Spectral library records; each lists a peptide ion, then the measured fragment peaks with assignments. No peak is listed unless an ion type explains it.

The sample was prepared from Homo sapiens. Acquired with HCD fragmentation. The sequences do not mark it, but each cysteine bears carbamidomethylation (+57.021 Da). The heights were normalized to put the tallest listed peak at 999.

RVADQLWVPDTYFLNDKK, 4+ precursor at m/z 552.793
120.0809   141 b2-NH3++
129.1024   152 y1-H2O+
136.0757   95 imm. Y
147.1128   71 y1+
159.0916   657 imm. W
185.0916   107 PD-CO internal
197.1281   93 VP internal
213.0868   187 PD internal
258.1599   365 WV-CO internal
272.1747   68 LW-CO internal
275.2079   171 y2+
286.1542   84 WV internal
300.1704   80 LW internal
314.1339   157 PDT internal
414.2092   80 y10+++
435.2364   96 b7++
442.2405   526 b4+
504.2788   122 y4+
570.2994   997 b5+
611.8074   185 y10-H2O++
617.3615   99 y5+
620.8135   999 y10++
655.3903   211 a6+
666.3546   65 b6-NH3+
670.3461   162 y11++
683.3831   749 b6+
764.4337   212 y6+
841.4648   77 a7+
869.4623   226 b7+
927.4882   179 y7+
1028.5424   192 y8+
1143.5679   154 y9+
1240.6205   355 y10+
Reliability: 0.99

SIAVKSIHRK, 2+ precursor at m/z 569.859
129.1026   587 y1-H2O+
173.1286   999 a2+
201.1235   662 b2+
228.1706   99 VK internal
272.1602   943 b3+
303.2136   80 y2+
384.7477   178 y6++
434.2784   100 y7++
434.7840   108 y7++ isotope
440.2765   121 y3+
469.8011   618 y8++
496.8058   89 b9++
553.3569   127 y4+
561.3436   114 prec-NH3++
640.3914   738 y5+
768.4826   644 y6+
867.5423   175 y7+
938.5905   585 y8+
Reliability: 0.99